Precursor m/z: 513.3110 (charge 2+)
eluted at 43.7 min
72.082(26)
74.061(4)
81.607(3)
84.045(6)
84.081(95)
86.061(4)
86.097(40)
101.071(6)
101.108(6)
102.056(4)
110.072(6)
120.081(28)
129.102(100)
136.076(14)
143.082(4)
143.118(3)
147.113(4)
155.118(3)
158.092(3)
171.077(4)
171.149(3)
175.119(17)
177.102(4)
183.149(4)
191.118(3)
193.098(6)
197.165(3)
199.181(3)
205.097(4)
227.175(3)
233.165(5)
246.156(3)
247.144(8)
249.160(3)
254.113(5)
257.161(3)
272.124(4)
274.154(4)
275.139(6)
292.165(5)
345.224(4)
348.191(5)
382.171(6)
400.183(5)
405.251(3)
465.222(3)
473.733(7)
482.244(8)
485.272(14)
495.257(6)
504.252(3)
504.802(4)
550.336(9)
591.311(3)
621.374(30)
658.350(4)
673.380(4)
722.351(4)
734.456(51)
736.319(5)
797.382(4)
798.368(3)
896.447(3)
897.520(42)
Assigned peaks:
175.119,y1 +R
550.336,y4 +YLV
621.374,y5 +A
734.456,y6 +I
897.520,y7 +Y
292.165,b2 +KY
405.251,b3 +I
158.092,y1-NH3
257.161,y2-NH3
274.154,b2-H2O
275.139,b2-NH3
101.108,a1
504.802,parent-NH3²⁺
348.191,int YIA
72.082,Imm-V
84.081,Imm-K-NH3
86.097,Imm-L/I
136.076,Imm-Y
Ranked matches:
- KYIAYLVR | 0.99
Modified residues: none
Theoretical neutral mass: 1024.6070 Da
Precursor error: +0.5 ppm
Share of listed intensity explained: 53%
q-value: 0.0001
Species: Homo sapiens
Precursor neutral mass: 1024.607 Da
Stretches of unproven order: Y5-V7

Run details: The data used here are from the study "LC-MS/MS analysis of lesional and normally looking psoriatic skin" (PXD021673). The biological material was derived from Homo sapiens. Experimental condition: material: healthy skin; clinical group: healthy volunteer. The peptides come from proteins digested with trypsin. MS/MS on Q Exactive, fragmentation by HCD.